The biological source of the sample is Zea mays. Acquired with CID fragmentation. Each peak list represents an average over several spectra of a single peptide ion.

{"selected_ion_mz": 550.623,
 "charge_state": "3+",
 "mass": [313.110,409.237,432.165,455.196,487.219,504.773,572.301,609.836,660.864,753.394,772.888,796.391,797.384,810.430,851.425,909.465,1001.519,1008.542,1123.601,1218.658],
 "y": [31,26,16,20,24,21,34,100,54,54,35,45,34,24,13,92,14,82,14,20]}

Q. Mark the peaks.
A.
- y3 +VYK, 409.237
- y4 +Y, 572.301
- y6 +SH, 796.391
- y7 +L, 909.465
- y8 +V, 1008.542
- y8^2, 504.773
- y10 +PI, 1218.658
- y10^2, 609.836
- y13^2 +GET, 753.394
- b5, 432.165
- y14-H2O^2, 772.888
- b4-H2O, 313.110
- internal SHYV, 487.219
- y6 isotope, 797.384

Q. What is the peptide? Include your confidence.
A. SGGETPIVLSHYVYK, near certain

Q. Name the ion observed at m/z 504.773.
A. m/z 504.773 is labelled y8^2, which refers to the last 8 residues (VLSHYVYK), charge 2+.

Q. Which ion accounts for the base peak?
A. The peak at m/z 609.836 belongs to y10^2, i.e. the last 10 residues (PIVLSHYVYK), charge 2+.

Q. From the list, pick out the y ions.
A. y3, y4, y6, y7, y8, y10 and y13.

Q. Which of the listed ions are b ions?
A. b5.